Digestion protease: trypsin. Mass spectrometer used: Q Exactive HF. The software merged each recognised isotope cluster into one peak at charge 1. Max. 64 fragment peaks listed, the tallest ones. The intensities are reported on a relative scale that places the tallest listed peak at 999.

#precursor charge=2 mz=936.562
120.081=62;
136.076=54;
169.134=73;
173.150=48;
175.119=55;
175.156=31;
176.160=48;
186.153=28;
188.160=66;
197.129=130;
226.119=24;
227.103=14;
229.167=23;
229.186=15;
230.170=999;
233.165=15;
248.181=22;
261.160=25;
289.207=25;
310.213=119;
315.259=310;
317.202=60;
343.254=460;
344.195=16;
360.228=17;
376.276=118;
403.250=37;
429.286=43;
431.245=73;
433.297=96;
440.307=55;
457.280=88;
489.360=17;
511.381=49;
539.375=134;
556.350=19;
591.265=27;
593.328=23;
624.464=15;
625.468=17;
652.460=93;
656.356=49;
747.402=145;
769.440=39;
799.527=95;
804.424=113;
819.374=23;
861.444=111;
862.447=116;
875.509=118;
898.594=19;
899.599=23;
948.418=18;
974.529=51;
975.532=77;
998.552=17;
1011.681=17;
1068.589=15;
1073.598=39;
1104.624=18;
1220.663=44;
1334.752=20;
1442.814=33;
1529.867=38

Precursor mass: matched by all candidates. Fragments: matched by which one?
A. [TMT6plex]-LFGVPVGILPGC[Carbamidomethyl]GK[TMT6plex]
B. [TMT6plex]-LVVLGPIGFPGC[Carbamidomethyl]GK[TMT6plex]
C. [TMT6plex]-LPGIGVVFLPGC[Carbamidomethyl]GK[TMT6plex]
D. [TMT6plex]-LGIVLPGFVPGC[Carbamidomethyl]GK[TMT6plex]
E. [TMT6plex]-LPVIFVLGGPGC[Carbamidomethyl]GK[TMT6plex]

Option E: [TMT6plex]-LPVIFVLGGPGC[Carbamidomethyl]GK[TMT6plex]. b and y ions with a match: 6 for A, 6 for B, 7 for C, 6 for D and 17 for E.

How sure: 99%
Peaks accounted for:
m/z 376.276: y1
m/z 433.297: y2
m/z 593.328: y3
m/z 747.402: y5
m/z 804.424: y6
m/z 861.444: y7
m/z 974.529: y8
m/z 1073.598: y9
m/z 1220.663: y10
m/z 1529.867: y13
m/z 343.254: b1
m/z 440.307: b2
m/z 539.375: b3
m/z 652.460: b4
m/z 799.527: b5
m/z 898.594: b6
m/z 1011.681: b7
m/z 315.259: a1
m/z 511.381: a3
m/z 624.464: a4
m/z 169.134: int. PV-CO
m/z 197.129: int. PV
m/z 233.165: int. IF-CO
m/z 261.160: int. IF
m/z 310.213: int. PVI
m/z 360.228: int. VIF
m/z 457.280: int. PVIF
m/z 556.350: int. PVIFV
m/z 120.081: immonium F
m/z 230.170: tag ion
m/z 862.447: y7+i